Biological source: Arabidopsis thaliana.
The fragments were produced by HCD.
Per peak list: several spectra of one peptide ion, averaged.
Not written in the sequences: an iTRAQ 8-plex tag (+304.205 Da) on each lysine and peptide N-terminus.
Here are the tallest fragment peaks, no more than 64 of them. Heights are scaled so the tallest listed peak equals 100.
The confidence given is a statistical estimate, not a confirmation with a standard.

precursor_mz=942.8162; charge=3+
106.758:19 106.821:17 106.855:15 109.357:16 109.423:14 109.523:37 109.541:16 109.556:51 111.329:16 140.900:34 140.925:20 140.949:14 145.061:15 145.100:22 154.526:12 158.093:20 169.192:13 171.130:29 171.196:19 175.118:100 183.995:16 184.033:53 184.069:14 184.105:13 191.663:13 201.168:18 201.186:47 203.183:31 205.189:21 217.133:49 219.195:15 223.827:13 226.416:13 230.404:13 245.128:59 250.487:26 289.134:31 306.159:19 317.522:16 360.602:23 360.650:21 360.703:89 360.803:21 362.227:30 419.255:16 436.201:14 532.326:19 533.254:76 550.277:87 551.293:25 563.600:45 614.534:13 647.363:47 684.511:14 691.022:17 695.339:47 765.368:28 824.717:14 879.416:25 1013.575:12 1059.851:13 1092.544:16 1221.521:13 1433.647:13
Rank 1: GGLYFTKDDENVNSQPFMR
Estimated probability: 99%
Modifications: only the fixed ones | Theoretical neutral mass: 2825.4268 Da | Explained intensity: 28% | Cleavages seen: 9 of 18 | Protein match: Putative uncharacterized mitochondrial protein AtMg00280 (AtMg00280, P93292)
Fragment annotation: y1-NH3 at 158.093; y1 at 175.118; y2-NH3 at 289.134; y2 at 306.159; b1 at 362.227; b2 at 419.255; y3-NH3 at 436.201; b3 at 532.326; y4-NH3 at 533.254; y4 at 550.277; y6 at 765.368; y7 at 879.416; y9 at 1092.544